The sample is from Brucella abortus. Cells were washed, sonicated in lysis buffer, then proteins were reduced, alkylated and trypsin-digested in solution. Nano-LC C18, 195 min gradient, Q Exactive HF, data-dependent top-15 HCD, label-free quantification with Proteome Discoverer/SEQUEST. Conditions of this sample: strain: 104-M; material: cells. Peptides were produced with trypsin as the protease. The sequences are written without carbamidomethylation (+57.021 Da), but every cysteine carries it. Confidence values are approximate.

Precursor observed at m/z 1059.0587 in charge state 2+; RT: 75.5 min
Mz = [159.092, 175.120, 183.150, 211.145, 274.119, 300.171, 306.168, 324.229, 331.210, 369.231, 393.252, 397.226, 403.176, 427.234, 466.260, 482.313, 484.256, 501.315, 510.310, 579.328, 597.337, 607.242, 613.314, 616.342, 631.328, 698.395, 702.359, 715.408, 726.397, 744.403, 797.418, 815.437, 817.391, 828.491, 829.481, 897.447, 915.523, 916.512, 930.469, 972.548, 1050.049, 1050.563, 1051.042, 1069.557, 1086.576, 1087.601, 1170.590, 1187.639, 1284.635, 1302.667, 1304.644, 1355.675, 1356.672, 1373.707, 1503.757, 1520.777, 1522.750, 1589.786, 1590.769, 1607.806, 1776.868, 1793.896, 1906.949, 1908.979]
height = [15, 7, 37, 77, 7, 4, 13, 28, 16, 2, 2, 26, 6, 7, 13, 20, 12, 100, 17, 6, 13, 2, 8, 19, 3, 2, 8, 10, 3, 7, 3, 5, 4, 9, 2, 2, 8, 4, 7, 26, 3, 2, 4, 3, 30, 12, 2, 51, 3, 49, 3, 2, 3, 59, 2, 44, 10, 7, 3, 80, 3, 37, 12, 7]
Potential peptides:
* LPIWSFADTNGSLVDGLGVR (firm)
Formula: C96H149N25O29; Calculated mass: 2116.0953 Da; Precursor error: +3.6 ppm; Source protein: Alkyl hydroperoxide reductase C (ahpC, Q578J3); Species: Brucella abortus; Observed mass: 2116.103 Da
Peak annotations: 175.12 -> y1 +R, 331.21 -> y3 +GV, 501.32 -> y5 +GL, 616.34 -> y6 +D, 715.41 -> y7 +V, 828.49 -> y8 +L, 915.52 -> y9 +S, 972.55 -> y10 +G, 1086.58 -> y11 +N, 1187.64 -> y12 +T, 1302.67 -> y13 +D, 1373.71 -> y14 +A, 1520.78 -> y15 +F, 1607.81 -> y16 +S, 1793.90 -> y17 +W, 897.45 -> y17^2+, 1906.95 -> y18 +I, 211.15 -> b2 +LP, 324.23 -> b3 +I, 510.31 -> b4 +W, 597.34 -> b5 +S, 744.40 -> b6 +F, 815.44 -> b7 +A, 930.47 -> b8 +D, 698.40 -> y7-17, 1069.56 -> y11-17, 1355.68 -> y14-18, 1356.67 -> y14-17, 1503.76 -> y15-17, 1589.79 -> y16-18, 1590.77 -> y16-17, 1776.87 -> y17-17, 579.33 -> b5-18, 726.40 -> b6-18, 183.15 -> a2, 482.31 -> a4, 1050.05 -> prec-18^2+, 274.12 -> internal WS, 300.17 -> internal IW, 397.23 -> internal PIW, 484.26 -> internal PIWS, 631.33 -> internal PIWSF, 702.36 -> internal PIWSFA, 159.09 -> imm(W)